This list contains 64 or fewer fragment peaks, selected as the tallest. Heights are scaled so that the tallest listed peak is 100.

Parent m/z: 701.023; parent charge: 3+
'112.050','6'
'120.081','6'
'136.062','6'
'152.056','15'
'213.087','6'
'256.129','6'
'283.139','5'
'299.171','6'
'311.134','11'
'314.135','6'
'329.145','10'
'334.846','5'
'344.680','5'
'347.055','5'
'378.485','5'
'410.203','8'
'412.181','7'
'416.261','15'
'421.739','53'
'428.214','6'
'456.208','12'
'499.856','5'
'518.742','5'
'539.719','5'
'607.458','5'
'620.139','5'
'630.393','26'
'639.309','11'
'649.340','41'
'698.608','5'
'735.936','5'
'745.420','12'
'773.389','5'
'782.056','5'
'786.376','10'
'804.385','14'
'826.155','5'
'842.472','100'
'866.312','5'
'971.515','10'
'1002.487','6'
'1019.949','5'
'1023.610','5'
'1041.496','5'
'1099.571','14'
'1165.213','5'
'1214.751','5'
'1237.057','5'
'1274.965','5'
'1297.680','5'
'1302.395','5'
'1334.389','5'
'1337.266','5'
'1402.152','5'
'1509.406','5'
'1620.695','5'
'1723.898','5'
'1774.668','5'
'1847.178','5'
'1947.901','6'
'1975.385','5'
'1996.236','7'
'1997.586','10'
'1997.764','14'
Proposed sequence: EGAAVTAGFPTGAEPDTILQR (prob. 0.90)
Modifications: none
Molecular formula: C91H145N25O32
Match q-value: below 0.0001
Source protein: Leucine--tRNA ligase (CHLRE_06g293582v5, A0A2K3DQF5)
Protein's organism: Chlamydomonas reinhardtii
Neutral mass: 2100.047 Da
Stretches of unproven order: E1-A4, T6-F9, P10-T11, G12-A13, T17-I18, L19-R21
Explained peaks: 120.081 imm(F); 213.087 int(PD); 256.129 int(PTG); 299.171 int(GAAV); 311.134 b4-H2O; 314.135 int(PDT); 329.145 b4; 410.203 b5-H2O; 416.261 y3; 421.739 y7 2+; 428.214 b5; 456.208 int(PTGAE); 630.393 y5; 639.309 b8-H2O; 649.340 y12 2+; 745.420 y6; 786.376 b9-H2O; 804.385 b9; 842.472 y7; 971.515 y8; 1002.487 b11; 1041.496 b12-H2O; 1099.571 y10; 1297.680 y12

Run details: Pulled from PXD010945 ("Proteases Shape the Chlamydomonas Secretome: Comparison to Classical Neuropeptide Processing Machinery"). organism=Chlamydomonas reinhardtii. Conditions of this sample: material: soluble secretome of mating gametes; extract: SDS-PAGE gel slice, tryptic digest. For digestion, trypsin was used. Instrument | Orbitrap Fusion.